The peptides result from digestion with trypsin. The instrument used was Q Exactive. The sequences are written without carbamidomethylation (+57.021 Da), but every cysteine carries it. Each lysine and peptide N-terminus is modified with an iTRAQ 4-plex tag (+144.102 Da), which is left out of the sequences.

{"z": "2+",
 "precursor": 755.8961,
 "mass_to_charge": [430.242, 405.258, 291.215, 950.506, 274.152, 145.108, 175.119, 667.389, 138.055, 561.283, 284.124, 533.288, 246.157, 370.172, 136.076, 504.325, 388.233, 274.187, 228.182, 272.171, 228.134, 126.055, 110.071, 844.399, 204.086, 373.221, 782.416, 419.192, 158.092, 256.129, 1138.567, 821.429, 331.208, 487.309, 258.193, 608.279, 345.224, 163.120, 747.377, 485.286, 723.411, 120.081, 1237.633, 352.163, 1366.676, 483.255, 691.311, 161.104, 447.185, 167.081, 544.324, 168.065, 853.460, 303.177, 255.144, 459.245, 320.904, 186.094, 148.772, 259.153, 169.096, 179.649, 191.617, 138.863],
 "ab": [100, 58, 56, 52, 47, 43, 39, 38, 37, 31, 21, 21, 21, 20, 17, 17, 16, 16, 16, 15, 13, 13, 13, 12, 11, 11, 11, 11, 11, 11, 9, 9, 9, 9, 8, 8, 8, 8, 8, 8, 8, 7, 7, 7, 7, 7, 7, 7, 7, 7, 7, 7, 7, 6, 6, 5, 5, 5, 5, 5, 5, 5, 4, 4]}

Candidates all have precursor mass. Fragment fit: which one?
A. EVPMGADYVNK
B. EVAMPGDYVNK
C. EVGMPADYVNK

EVGMPADYVNK, choice C.

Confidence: 99%
Annotated peaks: immonium Y = 136.076 | whole tag = 145.108 | int. PA = 169.096 | a_1 = 246.157 | b_1 = 274.152 | y_1-NH3 = 274.187 | int. PAD = 284.124 | y_1 = 291.215 | a_2 = 345.224 | b_2 = 373.221 | y_2-NH3 = 388.233 | y_2 = 405.258 | b_3 = 430.242 | int. PADY = 447.185 | y_3 = 504.325 | a_4 = 533.288 | b_4 = 561.283 | y_4 = 667.389 | parent-NH3++ = 747.377 | y_5 = 782.416 | b_7 = 844.399 | y_6 = 853.460 | y_7 = 950.506 | y_9 = 1138.567 | y_10 = 1237.633